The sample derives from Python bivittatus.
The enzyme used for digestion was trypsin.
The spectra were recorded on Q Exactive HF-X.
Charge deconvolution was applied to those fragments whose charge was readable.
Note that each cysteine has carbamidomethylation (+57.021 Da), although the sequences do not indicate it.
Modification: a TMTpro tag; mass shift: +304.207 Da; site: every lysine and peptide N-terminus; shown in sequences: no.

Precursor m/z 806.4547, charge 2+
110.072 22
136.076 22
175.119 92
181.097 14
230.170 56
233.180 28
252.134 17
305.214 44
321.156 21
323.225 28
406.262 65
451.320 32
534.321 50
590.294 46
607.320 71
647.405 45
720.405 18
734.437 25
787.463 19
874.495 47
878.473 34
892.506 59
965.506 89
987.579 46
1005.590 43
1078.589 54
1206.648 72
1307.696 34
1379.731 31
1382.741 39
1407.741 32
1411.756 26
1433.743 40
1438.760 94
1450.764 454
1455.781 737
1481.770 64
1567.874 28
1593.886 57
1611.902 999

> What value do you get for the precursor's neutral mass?
In daltons, 1610.895, from (m/z − 1.00728) × 2.

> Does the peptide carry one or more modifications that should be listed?
Nope.

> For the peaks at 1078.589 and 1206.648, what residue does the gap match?
The distance between the peaks is 128.059, which fits the residue mass of glutamine (Q), 128.059.

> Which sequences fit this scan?
TQLSASLPTAYR (very strong, 99%)

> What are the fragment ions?
parent+: 1611.902
y1+: 175.119
y9+: 965.506
y11+: 1206.648
y5+: 607.320
b1+: 406.262
b6+: 892.506
y10+: 1078.589
b2+: 534.321
b6-H2O+: 874.495
b7-H2O+: 987.579
y5-NH3+: 590.294
b3+: 647.405
intact tag: 305.214
b7+: 1005.590
y8+: 878.473
b4+: 734.437
imm. Y: 136.076
y2-NH3+: 321.156
b5-H2O+: 787.463
y6+: 720.405